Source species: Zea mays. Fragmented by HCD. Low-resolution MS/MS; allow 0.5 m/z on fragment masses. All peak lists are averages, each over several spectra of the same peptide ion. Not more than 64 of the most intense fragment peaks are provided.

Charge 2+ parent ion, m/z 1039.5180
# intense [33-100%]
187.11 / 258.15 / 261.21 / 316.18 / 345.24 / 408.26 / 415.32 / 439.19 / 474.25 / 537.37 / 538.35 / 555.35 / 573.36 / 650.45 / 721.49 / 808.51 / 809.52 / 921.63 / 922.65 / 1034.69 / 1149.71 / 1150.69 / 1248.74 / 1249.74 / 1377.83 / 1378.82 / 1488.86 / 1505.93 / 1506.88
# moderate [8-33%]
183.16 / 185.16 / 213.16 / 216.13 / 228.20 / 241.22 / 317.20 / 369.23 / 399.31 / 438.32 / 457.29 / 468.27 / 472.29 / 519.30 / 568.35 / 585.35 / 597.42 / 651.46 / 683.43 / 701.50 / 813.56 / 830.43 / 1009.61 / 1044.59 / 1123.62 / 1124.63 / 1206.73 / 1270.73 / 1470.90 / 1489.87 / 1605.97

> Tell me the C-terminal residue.
That is lysine (K).

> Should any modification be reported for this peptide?
Nope.

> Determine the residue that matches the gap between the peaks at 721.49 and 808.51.
Subtraction gives 87.02, which matches the residue mass of serine (S) (87.03).

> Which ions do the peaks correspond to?
y2 = 261.21, y3 = 408.26, y4 = 537.37, y5 = 650.45, y6 = 721.49, y7 = 808.51, y8 = 921.63, y9 = 1034.69, y10 = 1149.71, y11 = 1248.74, y12 = 1377.83, y13 = 1505.93, b3 = 216.13, b4 = 345.24, b5 = 474.25, b6 = 573.36, b7 = 701.50, b8 = 830.43, b10 = 1044.59, b12 = 1270.73, b5-NH3 = 457.29, b6-H2O = 555.35, b7-H2O = 683.43, b8-NH3 = 813.56, y4 M+1 = 538.35, y5 M+1 = 651.46, y7 M+1 = 809.52, y8 M+1 = 922.65, y10 M+1 = 1150.69, y11 M+1 = 1249.74, y12 M+1 = 1378.82, y13 M+1 = 1506.88

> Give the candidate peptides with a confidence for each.
SAGEEVQEVDIISAIEFNK (very strong)

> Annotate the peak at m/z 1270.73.
mz=1270.73; ion=b12; description=the first 12 residues (SAGEEVQEVDII), charge 1+

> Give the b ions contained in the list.
b3, b4, b5, b6, b7, b8, b10 and b12.

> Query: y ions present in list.
y2, y3, y4, y5, y6, y7, y8, y9, y10, y11, y12 and y13.